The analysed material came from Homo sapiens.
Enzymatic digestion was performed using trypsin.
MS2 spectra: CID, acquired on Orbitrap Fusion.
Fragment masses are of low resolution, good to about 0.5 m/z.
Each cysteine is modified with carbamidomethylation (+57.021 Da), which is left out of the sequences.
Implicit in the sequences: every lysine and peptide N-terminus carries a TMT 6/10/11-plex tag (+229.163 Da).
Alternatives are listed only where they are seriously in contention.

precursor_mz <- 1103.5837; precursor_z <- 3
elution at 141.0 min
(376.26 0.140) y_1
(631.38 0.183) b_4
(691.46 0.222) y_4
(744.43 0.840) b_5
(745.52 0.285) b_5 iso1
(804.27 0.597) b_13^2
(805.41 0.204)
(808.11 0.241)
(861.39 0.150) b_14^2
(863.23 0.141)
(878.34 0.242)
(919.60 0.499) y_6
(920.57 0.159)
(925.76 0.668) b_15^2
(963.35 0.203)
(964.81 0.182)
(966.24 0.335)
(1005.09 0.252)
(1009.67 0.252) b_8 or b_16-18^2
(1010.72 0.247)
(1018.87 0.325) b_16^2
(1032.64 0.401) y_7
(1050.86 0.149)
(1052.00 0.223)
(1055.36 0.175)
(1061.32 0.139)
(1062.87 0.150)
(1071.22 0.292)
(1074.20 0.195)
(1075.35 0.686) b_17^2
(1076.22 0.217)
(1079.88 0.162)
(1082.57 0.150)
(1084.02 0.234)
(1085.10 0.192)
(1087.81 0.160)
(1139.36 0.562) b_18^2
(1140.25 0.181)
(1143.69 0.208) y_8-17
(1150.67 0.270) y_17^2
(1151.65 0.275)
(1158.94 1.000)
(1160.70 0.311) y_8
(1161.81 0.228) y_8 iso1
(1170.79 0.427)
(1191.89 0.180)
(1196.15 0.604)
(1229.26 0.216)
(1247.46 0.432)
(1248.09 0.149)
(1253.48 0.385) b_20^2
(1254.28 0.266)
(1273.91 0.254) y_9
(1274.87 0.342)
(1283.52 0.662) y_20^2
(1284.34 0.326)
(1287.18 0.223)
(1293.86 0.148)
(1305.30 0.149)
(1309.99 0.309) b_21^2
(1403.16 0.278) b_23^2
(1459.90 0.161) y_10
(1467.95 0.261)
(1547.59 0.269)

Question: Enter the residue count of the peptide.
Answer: It contains 25 residues.

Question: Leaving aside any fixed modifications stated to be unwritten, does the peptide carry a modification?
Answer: No, none to report.

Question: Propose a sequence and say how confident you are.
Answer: SGWALPPAPHSYINEWLQIDLGEEK
Confidence: 0.99

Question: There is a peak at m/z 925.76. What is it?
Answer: At m/z 925.76 the ion is b_15^2, which denotes the first 15 residues (SGWALPPAPHSYINE), charge 2+.

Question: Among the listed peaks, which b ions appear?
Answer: b4, b5, b13, b14, b15, b16, b17, b18, b20, b21 and b23.